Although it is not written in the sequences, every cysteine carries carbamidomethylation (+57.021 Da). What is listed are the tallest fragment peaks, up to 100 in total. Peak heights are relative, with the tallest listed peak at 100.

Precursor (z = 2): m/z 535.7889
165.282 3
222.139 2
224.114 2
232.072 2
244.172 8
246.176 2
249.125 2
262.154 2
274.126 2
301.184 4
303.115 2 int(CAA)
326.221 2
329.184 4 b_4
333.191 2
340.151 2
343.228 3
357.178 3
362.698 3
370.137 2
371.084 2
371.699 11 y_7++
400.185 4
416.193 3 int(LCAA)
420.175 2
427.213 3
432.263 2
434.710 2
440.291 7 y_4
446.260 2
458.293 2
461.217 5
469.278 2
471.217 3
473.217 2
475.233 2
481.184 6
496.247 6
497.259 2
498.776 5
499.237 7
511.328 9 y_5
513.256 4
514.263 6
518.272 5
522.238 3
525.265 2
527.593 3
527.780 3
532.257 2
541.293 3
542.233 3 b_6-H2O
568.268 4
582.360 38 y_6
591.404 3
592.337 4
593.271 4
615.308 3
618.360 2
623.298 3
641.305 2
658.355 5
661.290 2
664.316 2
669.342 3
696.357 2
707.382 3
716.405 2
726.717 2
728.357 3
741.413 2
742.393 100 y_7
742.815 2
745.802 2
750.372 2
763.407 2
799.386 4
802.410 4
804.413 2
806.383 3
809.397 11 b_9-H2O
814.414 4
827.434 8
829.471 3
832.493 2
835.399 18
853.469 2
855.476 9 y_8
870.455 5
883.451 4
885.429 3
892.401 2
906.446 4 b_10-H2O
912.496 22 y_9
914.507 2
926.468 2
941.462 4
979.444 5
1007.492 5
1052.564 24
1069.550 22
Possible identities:
  GTGLCAAPVPK [secure]
Elemental formula: C46H79N13O14S; Calculated monoisotopic mass: 1069.5590 Da; Precursor mass error: +3.9 ppm; Matched intensity: 41%; Bond coverage: 6 of 10

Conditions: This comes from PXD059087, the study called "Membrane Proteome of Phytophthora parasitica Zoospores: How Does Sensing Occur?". organism=Phytophthora nicotianae. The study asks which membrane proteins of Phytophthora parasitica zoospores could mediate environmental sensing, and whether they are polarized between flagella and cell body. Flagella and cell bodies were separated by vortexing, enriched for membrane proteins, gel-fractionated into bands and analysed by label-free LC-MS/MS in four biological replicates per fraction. Recorded for this sample: material: zoospore flagella membrane fraction; time: zoospore stage; medium: V8 liquid medium, then 2% water agar for 7 days, zoospores released in water; extract: membrane-enriched (Mem-PER), SDS-PAGE gel band in-gel tryptic digest. Enzymatic digestion was performed using trypsin. Measurements were performed with timsTOF Pro as the instrument.